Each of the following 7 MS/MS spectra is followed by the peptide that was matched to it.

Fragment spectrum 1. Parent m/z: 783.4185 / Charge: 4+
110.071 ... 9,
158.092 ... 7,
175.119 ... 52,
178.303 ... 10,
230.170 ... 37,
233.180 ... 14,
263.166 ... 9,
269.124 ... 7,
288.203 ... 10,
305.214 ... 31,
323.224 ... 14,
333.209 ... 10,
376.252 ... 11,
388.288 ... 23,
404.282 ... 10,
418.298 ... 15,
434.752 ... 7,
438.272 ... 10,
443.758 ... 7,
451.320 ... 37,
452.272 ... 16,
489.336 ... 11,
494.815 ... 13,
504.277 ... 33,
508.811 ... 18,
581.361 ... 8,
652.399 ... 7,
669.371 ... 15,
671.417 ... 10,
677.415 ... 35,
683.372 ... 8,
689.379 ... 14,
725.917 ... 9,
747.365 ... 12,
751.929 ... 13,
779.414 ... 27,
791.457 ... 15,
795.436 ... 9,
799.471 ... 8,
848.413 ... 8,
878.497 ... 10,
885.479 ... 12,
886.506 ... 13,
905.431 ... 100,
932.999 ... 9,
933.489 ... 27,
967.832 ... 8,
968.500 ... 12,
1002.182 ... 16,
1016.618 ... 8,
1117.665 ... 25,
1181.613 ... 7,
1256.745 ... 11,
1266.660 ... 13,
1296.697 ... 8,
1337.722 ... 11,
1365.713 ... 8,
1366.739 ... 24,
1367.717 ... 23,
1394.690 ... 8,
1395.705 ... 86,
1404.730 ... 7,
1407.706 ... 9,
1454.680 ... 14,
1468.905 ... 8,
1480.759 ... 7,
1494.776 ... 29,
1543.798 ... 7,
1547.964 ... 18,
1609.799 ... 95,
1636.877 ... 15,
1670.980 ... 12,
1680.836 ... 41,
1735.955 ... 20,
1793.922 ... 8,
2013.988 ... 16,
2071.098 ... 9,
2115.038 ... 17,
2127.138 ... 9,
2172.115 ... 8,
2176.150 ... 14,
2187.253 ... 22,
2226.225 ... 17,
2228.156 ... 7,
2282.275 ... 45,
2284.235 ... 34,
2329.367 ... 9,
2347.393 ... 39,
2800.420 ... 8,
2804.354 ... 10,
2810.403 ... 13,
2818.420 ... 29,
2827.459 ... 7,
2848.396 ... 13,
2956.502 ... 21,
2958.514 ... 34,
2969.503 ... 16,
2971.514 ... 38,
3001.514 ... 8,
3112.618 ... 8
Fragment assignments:
- y1, 175.119
- y4, 504.277
- y6, 747.365
- y7, 848.413
- y8, 905.431
- y9, 1337.722
- y9++, 669.371
- y10++, 725.917
- y12, 1636.877
- y13, 1735.955
- y14++, 932.999
- y15, 2013.988
- y16, 2115.038
- b5++, 452.272
- b6, 1016.618
- b6++, 508.811
- b7, 1117.665
- b8, 1266.660
- b9, 1395.705
- b10, 1494.776
- b11, 1609.799
- b12, 1680.836
- b13, 1793.922
- b14, 2226.225
- b16+++, 795.436
- y1-NH3, 158.092
- b3-NH3, 671.417
- b4-NH3, 799.471
- b5-NH3, 886.506
- b5-NH3++, 443.758
- a9, 1367.717
- tag ion, 305.214
ID: [+304.2071]-RQVQSLTC[+45.9877]EVDALK[+304.2071]GTNESLER
Probability correct: 90%
Other contenders: none in contention
Protein: Vimentin (Vim, P20152); Observed mass: 3129.645 Da

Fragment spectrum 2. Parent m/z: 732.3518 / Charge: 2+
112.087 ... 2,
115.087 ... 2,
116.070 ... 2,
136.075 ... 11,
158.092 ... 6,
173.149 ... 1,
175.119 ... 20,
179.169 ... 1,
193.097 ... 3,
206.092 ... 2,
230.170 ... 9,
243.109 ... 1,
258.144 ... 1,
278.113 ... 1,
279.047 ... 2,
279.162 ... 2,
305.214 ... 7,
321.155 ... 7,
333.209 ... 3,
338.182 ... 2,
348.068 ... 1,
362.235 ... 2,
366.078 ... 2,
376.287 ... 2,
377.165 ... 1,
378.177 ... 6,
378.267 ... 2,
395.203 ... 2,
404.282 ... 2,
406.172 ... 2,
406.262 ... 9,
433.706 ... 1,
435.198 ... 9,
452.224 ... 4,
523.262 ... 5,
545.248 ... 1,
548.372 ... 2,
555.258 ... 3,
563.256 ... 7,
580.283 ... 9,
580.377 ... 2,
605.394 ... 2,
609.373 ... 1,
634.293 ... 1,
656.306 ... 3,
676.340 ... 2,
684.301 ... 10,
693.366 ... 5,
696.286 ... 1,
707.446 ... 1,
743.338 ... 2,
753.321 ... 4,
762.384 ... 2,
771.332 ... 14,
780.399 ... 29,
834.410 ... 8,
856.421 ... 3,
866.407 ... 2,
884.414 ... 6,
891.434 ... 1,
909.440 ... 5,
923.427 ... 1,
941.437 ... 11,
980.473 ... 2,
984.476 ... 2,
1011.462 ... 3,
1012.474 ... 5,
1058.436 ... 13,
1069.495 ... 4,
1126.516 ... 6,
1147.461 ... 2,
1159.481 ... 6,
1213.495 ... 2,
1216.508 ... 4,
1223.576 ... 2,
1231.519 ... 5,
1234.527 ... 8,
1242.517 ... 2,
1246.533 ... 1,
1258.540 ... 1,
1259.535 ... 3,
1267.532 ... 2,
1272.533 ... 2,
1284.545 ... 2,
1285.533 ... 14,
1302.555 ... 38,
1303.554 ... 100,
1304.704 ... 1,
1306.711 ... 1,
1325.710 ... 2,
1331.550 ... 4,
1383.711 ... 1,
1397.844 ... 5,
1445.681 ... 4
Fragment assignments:
- y1, 175.119
- y2, 338.182
- y3, 395.203
- y4, 452.224
- y5, 523.262
- y6, 580.283
- y7, 693.366
- y8, 780.399
- y9, 909.440
- y10, 1058.436
- b1, 406.262
- b2, 555.258
- b3, 684.301
- b4, 771.332
- b5, 884.414
- b6, 941.437
- b7, 1012.474
- b8, 1069.495
- b9, 1126.516
- y1-NH3, 158.092
- y2-NH3, 321.155
- y3-NH3, 378.177
- y4-NH3, 435.198
- y6-NH3, 563.256
- y7-NH3, 676.340
- y8-H2O, 762.384
- y9-H2O, 891.434
- b4-H2O, 753.321
- b5-H2O, 866.407
- b6-H2O, 923.427
- a1, 378.267
- a3, 656.306
- a4, 743.338
- a5, 856.421
- a7, 984.476
- internal GAGG, 243.109
- internal SLG, 258.144
- internal GGY, 278.113
- internal C[+45.9877]E, 279.047
- internal C[+45.9877]ES-H2O, 348.068
- internal C[+45.9877]ES, 366.078
- Imm-R-NH3, 112.087
- Imm-Y, 136.075
- tag ion, 305.214
ID: [+304.2071]-TC[+45.9877]ESLGAGGYR
Probability correct: 90%
Other contenders: none in contention
Protein: Basement membrane-specific heparan sulfate proteoglycan core protein (Hspg2, Q05793); Observed mass: 1462.689 Da

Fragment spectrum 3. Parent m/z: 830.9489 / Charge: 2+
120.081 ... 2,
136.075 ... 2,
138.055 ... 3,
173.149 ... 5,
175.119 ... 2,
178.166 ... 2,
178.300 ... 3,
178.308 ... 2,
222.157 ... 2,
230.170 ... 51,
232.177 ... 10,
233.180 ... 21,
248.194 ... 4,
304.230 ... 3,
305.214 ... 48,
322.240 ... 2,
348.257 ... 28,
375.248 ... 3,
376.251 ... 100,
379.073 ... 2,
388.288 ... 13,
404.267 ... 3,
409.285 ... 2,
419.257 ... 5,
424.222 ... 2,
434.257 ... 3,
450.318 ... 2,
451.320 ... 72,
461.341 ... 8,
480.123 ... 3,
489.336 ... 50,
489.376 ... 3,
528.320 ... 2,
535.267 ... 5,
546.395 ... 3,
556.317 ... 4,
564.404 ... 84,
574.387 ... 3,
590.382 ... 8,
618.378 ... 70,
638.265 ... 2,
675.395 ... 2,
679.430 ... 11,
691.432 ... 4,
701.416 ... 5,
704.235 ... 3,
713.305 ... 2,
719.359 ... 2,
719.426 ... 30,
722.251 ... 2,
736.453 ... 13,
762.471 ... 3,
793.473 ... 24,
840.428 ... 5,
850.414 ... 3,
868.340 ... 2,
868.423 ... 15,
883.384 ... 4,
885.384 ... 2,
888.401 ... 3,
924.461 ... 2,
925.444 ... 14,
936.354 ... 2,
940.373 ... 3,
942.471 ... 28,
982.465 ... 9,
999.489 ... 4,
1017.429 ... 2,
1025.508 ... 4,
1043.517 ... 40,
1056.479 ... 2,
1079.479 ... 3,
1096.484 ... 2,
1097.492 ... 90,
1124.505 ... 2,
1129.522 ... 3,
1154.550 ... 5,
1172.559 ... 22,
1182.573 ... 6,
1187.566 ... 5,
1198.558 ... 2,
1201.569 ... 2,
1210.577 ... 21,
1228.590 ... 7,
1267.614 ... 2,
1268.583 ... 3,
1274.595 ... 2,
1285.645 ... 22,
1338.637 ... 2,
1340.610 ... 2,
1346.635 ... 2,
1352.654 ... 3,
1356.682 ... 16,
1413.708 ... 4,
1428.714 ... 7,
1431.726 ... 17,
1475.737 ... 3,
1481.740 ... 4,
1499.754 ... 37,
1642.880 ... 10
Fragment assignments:
- y1, 451.320
- y2, 564.404
- y3, 679.430
- y4, 736.453
- y5, 793.473
- y6, 942.471
- y7, 1043.517
- y8, 1172.559
- y9, 1285.645
- b1, 376.251
- b2, 489.336
- b3, 618.378
- b4, 719.426
- b5, 868.423
- b6, 925.444
- b7, 982.465
- b8, 1097.492
- b9, 1210.577
- y2-H2O, 546.395
- y6-H2O, 924.461
- y7-H2O, 1025.508
- y8-H2O, 1154.550
- b4-H2O, 701.416
- b5-H2O, 850.414
- b8-H2O, 1079.479
- a1, 348.257
- a2, 461.341
- a3, 590.382
- a4, 691.432
- a5, 840.428
- internal C[+45.9877]GGD, 379.073
- tag ion, 305.214
ID: [+304.2071]-ALETC[+45.9877]GGDLK[+304.2071]
Probability correct: 90%
Other contenders: none in contention
Protein: Elongation factor Ts, mitochondrial (Tsfm, Q9CZR8); Observed mass: 1659.883 Da

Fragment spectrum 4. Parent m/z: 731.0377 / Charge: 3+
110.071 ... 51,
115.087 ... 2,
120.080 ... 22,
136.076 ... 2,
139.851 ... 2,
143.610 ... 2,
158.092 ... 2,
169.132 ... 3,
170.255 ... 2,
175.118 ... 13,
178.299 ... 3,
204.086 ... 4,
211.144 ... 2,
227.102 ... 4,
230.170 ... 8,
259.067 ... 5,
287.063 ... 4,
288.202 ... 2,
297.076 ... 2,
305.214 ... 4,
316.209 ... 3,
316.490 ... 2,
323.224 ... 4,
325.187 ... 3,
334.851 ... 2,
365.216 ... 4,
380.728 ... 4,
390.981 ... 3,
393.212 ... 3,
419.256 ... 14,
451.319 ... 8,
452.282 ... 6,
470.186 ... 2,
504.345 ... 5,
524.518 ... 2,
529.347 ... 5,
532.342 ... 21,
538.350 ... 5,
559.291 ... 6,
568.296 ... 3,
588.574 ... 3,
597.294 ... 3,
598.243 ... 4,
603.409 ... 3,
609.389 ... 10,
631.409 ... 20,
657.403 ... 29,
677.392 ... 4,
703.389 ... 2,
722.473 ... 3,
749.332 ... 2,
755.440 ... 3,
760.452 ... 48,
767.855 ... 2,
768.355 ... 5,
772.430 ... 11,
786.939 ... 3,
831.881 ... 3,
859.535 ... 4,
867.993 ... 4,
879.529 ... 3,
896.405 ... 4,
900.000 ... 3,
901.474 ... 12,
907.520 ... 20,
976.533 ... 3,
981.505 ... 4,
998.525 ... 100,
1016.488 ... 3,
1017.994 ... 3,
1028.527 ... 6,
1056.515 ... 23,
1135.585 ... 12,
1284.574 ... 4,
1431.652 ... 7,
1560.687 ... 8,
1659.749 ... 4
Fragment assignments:
- y1, 175.118
- y2, 288.202
- y4, 529.347
- y5, 657.403
- y6, 772.430
- y7, 901.474
- y8, 998.525
- y9, 1135.585
- y9++, 568.296
- y10, 1284.574
- y11, 1431.652
- y12, 1560.687
- y13, 1659.749
- b1, 419.256
- b2, 532.342
- b3, 631.409
- b4, 760.452
- b5, 907.520
- b6, 1056.515
- b7++, 597.294
- b10++, 767.855
- b11++, 831.881
- y1-NH3, 158.092
- y8-NH3, 981.505
- y9-H2O++, 559.291
- a2, 504.345
- a3, 603.409
- a5, 879.529
- a6, 1028.527
- internal PE, 227.102
- internal C[+45.9877]H-CO, 259.067
- internal C[+45.9877]H, 287.063
- internal PEDQ, 470.186
- internal PEDQQ, 598.243
- Imm-H, 110.071
- Imm-F, 120.080
- tag ion, 305.214
ID: [+304.2071]-NIVEFC[+45.9877]HPEDQQLLR
Probability correct: 90%
Other contenders: none in contention
Protein: Aryl hydrocarbon receptor nuclear translocator (Arnt, P53762); Observed mass: 2190.091 Da

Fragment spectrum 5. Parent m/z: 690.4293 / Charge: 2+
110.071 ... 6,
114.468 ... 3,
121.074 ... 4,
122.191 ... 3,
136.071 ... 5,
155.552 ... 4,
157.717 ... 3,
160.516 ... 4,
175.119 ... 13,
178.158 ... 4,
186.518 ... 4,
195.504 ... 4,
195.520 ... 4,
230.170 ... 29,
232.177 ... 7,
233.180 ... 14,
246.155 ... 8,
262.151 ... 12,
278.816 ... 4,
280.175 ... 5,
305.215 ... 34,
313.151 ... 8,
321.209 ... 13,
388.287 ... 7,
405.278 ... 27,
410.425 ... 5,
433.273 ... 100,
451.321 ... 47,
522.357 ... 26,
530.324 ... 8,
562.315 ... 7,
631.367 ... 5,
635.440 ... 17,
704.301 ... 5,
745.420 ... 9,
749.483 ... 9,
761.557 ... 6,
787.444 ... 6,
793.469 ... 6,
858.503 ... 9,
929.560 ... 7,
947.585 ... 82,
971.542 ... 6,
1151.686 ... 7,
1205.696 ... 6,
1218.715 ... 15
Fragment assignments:
- y1, 451.321
- y2, 522.357
- y3, 635.440
- y4, 749.483
- y6, 947.585
- b1, 433.273
- b2, 530.324
- b3, 631.367
- b4, 745.420
- b5, 858.503
- a1, 405.278
- internal PTN, 313.151
- tag ion, 305.215
ID: (+304.21)-QPTNLAK(+304.21)
Probability correct: 99%
Other contenders: none in contention
PTMs: a TMTpro tag on the N-terminus and a TMTpro tag on K7; Intensity explained: 62%; Protein: LOC72520 protein (LOC72520, Q811J2); Observed mass: 1378.844 Da

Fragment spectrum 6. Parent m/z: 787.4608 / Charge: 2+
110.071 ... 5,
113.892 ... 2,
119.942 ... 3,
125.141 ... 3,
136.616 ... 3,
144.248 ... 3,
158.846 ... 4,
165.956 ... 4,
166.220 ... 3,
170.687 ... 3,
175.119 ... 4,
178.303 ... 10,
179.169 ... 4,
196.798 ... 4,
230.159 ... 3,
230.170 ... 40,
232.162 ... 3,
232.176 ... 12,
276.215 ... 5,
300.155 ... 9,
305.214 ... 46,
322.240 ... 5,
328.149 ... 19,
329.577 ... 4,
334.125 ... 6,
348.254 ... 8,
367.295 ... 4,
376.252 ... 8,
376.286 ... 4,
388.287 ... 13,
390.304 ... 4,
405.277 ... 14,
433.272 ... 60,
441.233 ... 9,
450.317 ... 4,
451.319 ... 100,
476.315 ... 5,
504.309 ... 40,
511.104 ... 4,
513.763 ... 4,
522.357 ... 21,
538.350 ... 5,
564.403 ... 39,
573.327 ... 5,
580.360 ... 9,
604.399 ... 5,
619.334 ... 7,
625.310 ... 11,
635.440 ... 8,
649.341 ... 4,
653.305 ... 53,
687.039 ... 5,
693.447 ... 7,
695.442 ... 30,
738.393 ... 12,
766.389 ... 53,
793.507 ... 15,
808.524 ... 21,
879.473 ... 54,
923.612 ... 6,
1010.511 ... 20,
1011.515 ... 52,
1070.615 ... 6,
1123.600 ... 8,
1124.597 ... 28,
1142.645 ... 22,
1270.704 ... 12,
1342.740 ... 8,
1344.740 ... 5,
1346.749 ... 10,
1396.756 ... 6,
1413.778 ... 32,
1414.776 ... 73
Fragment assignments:
- y1, 451.319
- y2, 564.403
- y3, 695.442
- y4, 808.524
- y6, 1070.615
- b1, 433.272
- b2, 504.309
- b3, 653.305
- b4, 766.389
- b5, 879.473
- b6, 1010.511
- b7, 1123.600
- a1, 405.277
- a2, 476.315
- a3, 625.310
- a4, 738.393
- internal AC[+45.9877]I, 334.125
- tag ion, 305.214
ID: [+304.2071]-QAC[+45.9877]ILMIK[+304.2071]
Probability correct: 90%
Other contenders: none in contention
Protein: Myosin-11 (Myh11, O08638); Observed mass: 1572.907 Da

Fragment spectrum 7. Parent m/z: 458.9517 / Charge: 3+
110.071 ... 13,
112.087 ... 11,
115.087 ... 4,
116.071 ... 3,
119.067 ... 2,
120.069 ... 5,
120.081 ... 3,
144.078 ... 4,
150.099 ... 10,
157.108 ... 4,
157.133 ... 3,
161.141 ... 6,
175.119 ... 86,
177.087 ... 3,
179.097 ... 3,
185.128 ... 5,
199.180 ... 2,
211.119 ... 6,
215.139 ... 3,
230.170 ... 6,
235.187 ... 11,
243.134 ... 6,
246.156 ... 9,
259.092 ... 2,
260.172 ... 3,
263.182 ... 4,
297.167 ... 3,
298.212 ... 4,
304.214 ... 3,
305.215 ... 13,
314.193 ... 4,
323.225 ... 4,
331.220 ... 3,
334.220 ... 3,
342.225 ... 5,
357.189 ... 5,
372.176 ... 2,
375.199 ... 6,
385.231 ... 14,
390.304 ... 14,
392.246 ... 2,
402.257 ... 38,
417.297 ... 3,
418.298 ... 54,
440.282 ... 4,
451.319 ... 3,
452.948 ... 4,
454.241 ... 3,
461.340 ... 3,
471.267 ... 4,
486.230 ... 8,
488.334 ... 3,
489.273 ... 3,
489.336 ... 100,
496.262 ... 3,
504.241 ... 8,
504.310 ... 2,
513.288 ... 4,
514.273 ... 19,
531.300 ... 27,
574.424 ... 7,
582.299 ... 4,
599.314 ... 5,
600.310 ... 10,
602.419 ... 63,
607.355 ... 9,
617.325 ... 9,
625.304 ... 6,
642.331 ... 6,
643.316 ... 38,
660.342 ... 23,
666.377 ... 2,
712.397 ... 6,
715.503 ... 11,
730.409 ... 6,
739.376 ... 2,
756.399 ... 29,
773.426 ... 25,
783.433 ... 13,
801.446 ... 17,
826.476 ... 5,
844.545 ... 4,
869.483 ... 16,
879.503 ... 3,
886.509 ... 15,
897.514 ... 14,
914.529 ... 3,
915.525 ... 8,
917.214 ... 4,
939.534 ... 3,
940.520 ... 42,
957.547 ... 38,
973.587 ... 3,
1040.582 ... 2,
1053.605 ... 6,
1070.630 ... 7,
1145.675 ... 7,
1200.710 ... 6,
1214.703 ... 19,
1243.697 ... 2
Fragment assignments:
- y1, 175.119
- y2, 331.220
- y3, 402.257
- y4, 531.300
- y5, 660.342
- y6, 773.426
- y7, 886.509
- y8, 957.547
- b1, 418.298
- b2, 489.336
- b3, 602.419
- b4, 715.503
- b5, 844.545
- b6, 973.587
- y1-H2O, 157.108
- y2-NH3, 314.193
- y3-NH3, 385.231
- y4-H2O, 513.288
- y4-NH3, 514.273
- y5-H2O, 642.331
- y5-NH3, 643.316
- y6-NH3, 756.399
- y7-NH3, 869.483
- y8-H2O, 939.534
- y8-NH3, 940.520
- a1, 390.304
- a2, 461.340
- a3, 574.424
- precursor-H2O+++, 452.948
- internal AL-CO, 157.133
- internal AL, 185.128
- internal LE-CO, 215.139
- internal LE, 243.134
- internal EE, 259.092
- internal ALL, 298.212
- internal EAR, 357.189
- internal LEE, 372.176
- internal EEAR, 486.230
- Imm-R-NH3, 112.087
- tag ion, 305.215
ID: (+304.21)-IALLEEARR
Probability correct: 99%
Other contenders: none in contention
PTMs: a TMTpro tag on the N-terminus; Intensity explained: 69%; Protein: Ezrin (Ezr, P26040); Observed mass: 1373.833 Da

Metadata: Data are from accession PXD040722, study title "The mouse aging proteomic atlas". The origin of the sample is Mus musculus. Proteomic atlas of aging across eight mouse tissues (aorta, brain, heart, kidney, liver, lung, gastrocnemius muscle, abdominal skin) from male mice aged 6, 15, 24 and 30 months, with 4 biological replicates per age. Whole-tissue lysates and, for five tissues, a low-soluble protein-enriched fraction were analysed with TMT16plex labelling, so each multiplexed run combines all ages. Digestion enzyme: trypsin. Run on Orbitrap Fusion Lumos.